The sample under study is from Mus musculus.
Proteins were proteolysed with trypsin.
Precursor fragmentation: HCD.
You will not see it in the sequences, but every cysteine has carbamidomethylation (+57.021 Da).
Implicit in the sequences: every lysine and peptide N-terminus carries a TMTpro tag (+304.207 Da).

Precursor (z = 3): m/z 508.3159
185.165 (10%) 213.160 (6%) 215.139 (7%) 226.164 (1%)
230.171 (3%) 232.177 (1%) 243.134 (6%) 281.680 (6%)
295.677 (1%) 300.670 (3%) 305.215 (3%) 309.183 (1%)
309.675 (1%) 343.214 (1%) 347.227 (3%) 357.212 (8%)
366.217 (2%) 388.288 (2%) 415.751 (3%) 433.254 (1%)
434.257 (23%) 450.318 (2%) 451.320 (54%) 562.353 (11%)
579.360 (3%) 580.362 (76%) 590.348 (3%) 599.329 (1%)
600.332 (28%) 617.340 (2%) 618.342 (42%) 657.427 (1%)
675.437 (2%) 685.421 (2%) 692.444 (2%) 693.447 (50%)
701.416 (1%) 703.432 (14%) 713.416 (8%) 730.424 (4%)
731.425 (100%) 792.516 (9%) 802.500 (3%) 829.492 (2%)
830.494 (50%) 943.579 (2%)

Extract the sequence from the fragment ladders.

Charge 3+ and m/z 508.3159 put the neutral mass of the precursor at 1521.926 Da.

We read the y series from the C-terminus, starting from water plus a proton (19.018):
y1 451.320: +432.302 = K(+304.21)
y2 580.362: +129.042 = E
y3 693.447: +113.085 = L/I
y4 792.516: +99.069 = V
The gap from the last y ion to the whole peptide (MH+) is 730.42, which corresponds to residues not identified by this step

Here is the b series, read from the N-terminus and starting from a proton (1.007):
b1 434.257: +433.250 = E with the terminal +304.21
b3 618.342: +184.085 = a gap that could be P + S
b4 731.425: +113.083 = L/I
b5 830.494: +99.069 = V
b6 943.579: +113.085 = L/I
From the last b ion to the whole peptide (MH+, less water): 561.34 = a gap that could be E + K(+304.21)

Partial sequence: E[184.085]LVLEK. L is written for L/I.

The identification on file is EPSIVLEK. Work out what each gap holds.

PS weighs 184.085, for the gap of 184.085.
Calculated mass 1521.926 Da; observed 1521.926 Da.

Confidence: secure
Fragment ions: 185.165 -> int IV-28, 213.160 -> int IV, 215.139 -> int LE-28, 226.164 -> y1^2, 243.134 -> int LE, 281.680 -> y2-18^2, 305.215 -> tag ion, 347.227 -> y3^2, 434.257 -> b1, 451.320 -> y1, 562.353 -> y2-18, 580.362 -> y2, 590.348 -> a3, 600.332 -> b3-18, 618.342 -> b3, 675.437 -> y3-18, 693.447 -> y3, 703.432 -> a4, 713.416 -> b4-18, 731.425 -> b4, 792.516 -> y4, 802.500 -> a5, 830.494 -> b5, 943.579 -> b6